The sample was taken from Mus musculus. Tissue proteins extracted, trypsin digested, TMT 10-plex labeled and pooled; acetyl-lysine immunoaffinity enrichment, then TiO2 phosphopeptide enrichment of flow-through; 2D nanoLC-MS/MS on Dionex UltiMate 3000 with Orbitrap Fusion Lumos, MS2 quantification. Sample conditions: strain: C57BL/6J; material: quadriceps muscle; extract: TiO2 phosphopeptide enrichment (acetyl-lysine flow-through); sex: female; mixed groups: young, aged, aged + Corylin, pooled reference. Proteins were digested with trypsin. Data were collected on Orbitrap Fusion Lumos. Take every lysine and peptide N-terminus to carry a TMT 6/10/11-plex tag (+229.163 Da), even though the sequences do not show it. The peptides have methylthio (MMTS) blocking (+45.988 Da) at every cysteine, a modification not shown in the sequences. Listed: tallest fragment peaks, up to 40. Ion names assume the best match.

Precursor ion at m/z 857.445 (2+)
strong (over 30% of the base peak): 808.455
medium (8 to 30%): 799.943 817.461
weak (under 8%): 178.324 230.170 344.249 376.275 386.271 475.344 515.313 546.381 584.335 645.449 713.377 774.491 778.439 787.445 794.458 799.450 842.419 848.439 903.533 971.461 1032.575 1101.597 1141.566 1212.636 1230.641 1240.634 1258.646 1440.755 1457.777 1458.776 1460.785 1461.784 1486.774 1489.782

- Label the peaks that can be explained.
  808.46 precursor-H3PO4 2+, 376.28 y(1), 230.17 whole tag, 584.34 b(3)-H3PO4, 546.38 y(3), 386.27 b(1), 1230.64 y(9)-H3PO4, 475.34 y(2), 1240.63 b(9)-H3PO4, 645.45 y(4), 774.49 y(5), 1032.58 y(7), 713.38 b(4)-H3PO4, 1101.60 y(8)-H3PO4, 903.53 y(6), 515.31 b(2), 971.46 b(6)-H3PO4, 848.44 precursor-H2O 2+, 1141.57 b(8)-H3PO4, 842.42 b(5)-H3PO4

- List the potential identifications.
  RES[+79.9663]EEEVAVK
Reliability: very high, 99%
Lower-ranked matches: none

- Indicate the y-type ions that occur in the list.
  y1, y2, y3, y4, y5, y6 and y7.

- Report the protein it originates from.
  Histidine-rich calcium-binding protein (Hrc, Q9WVE4), residues 419 to 428.

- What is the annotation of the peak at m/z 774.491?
  That peak, m/z 774.491, is y(5): the last 5 residues (EVAVK), charge 1+.